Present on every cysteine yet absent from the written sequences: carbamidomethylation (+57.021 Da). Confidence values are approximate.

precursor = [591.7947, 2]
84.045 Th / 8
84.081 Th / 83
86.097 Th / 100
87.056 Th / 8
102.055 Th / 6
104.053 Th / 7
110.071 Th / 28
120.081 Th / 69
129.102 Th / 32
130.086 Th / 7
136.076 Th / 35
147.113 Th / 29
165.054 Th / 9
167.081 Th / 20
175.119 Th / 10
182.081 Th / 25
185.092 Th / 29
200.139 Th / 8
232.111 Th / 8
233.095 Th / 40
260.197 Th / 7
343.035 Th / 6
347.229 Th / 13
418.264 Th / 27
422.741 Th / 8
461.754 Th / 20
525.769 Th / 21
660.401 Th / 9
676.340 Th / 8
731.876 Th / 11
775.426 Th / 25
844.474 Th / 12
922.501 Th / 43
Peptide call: EMFDK[+114.0429]ASLK
Confidence in the match: 0.99
Alternative assignments: none close
Modifications: a diglycine remnant of ubiquitin on K5
Elemental formula: C51H83N13O17S
Monoisotopic mass: 1181.5751 Da
Backbone bonds with an ion: 7 of 8
Residues the ladder does not order: E1-M2
Labelled peaks: {"y1": 147.11, "y2": 260.20, "y3": 347.23, "y4": 418.26, "y5": 660.40, "y6": 775.43, "y7": 922.50, "y7++": 461.75, "y1-H2O": 129.10, "y1-NH3": 130.09, "a1": 102.06, "a2": 233.10, "E-H2O immonium": 84.05, "K-NH3 immonium": 84.08, "L/I immonium": 86.10, "M immonium": 104.05, "F immonium": 120.08}

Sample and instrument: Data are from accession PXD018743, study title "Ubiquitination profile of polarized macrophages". The sample derives from Mus musculus. The sample: material: macrophages; treatment: vehicle (PBS); extract: K-ε-GG ubiquitin remnant peptide enrichment. Protease for the digest: trypsin. Spectra were acquired by HCD fragmentation; the instrument was Q Exactive.